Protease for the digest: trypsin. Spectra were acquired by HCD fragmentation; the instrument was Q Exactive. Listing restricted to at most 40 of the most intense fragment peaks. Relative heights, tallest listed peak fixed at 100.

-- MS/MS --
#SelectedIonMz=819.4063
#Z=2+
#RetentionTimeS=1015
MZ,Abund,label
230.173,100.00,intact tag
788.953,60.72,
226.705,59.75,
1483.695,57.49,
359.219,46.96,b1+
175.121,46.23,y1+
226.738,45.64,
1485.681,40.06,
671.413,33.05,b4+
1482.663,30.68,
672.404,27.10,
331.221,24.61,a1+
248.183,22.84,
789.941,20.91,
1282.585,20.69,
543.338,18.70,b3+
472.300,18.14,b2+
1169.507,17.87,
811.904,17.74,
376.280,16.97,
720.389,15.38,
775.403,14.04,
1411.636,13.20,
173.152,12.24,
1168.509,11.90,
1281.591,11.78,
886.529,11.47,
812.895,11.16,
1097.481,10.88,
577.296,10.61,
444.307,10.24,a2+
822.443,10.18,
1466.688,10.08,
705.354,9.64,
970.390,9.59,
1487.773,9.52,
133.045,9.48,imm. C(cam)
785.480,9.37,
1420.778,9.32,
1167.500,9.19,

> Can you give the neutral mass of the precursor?
A neutral mass of 1636.798 Da follows from (m/z − 1.00728) × 2.

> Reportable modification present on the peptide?
Yes, the peptide bears a TMT 6/10/11-plex tag on the N-terminus, carbamidomethylation on C7 and carbamidomethylation on C9.

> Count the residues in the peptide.
Residue count: 11.

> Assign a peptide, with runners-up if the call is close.
(+229.16)-ELAQLTC(+57.02)EC(+57.02)ER
Est. probability: 99%
Other contenders: nothing close